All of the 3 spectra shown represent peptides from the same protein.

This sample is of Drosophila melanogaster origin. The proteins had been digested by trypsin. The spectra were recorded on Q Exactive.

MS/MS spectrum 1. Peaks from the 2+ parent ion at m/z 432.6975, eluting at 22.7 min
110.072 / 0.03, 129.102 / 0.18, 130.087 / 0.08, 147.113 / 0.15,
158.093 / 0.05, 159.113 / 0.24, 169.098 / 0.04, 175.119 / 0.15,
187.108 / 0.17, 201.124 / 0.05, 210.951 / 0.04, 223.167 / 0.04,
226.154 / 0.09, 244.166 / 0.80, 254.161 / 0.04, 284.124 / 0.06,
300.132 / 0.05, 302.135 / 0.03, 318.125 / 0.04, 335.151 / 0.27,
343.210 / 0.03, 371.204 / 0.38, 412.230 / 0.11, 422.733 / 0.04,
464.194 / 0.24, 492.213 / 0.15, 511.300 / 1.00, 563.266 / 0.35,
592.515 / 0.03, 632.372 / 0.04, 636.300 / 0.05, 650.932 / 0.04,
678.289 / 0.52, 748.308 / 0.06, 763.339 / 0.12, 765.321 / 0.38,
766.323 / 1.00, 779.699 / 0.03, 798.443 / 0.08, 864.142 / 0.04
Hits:
* VSDVEC(cam)R | 0.99
Fragment matches:
mz,ion
175.119,y1
335.151,y2
464.194,y3
563.266,y4
678.289,y5
765.321,y6
187.108,b2
302.135,b3
158.093,y1-NH3
318.125,y2-NH3
169.098,b2-H2O
284.124,b3-H2O
159.113,a2

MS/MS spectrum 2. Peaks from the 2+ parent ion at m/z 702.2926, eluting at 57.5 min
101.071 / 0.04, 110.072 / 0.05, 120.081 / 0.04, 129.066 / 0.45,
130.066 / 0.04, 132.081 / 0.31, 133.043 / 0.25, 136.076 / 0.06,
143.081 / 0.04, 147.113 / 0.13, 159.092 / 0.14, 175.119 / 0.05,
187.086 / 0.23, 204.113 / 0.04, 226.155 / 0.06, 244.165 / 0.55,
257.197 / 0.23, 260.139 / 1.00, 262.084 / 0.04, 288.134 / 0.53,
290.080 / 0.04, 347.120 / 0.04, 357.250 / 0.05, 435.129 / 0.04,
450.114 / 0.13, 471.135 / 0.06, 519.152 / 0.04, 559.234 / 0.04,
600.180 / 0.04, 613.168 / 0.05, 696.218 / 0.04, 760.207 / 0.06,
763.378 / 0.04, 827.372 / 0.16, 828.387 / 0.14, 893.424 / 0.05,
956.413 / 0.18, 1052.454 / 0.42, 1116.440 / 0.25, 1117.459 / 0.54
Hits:
* TWC(cam)EC(cam)YM(ox)IPK | 0.99
Fragment matches:
mz,ion
147.113,y1
244.165,y2
357.250,y3
827.372,y6
956.413,y7
1116.440,y8
288.134,b2
226.155,y2-H2O
763.378,y6-CH4SO
1052.454,y8-CH4SO
260.139,a2
262.084,int C(cam)E-CO
290.080,int C(cam)E
450.114,int C(cam)EC(cam)
471.135,int C(cam)YM(ox)
600.180,int EC(cam)YM(ox)
133.043,C(cam) immonium
136.076,Y immonium
159.092,W immonium

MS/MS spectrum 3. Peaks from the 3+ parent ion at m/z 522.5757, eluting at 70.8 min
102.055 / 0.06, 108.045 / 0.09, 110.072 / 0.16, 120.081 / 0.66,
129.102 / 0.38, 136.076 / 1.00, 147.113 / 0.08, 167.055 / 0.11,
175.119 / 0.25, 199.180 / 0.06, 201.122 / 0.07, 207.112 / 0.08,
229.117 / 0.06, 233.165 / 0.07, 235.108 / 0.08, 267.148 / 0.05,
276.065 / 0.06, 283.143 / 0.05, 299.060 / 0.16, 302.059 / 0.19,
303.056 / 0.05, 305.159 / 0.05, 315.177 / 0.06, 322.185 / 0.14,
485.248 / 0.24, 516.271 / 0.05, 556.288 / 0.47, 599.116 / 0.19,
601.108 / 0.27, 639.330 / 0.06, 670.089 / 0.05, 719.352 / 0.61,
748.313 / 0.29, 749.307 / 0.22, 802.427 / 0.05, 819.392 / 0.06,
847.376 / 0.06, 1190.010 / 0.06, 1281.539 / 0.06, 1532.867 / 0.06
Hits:
* KVNMC(cam)DVYAYFR | 0.90
Fragment matches:
mz,ion
175.119,y1
322.185,y2
485.248,y3
556.288,y4
719.352,y5
748.313,b6
847.376,b7
305.159,y2-NH3
207.112,int YA-CO
235.108,int YA
276.065,int C(cam)D
120.081,F immonium
136.076,Y immonium

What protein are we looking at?
AT13777p (Dmel\CG12861, Q8T465).

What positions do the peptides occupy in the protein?
TWCECYMIPK (105-114), VSDVECR (136-142), KVNMCDVYAYFR (224-235).

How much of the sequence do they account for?
29 of 239 residues covered (12%).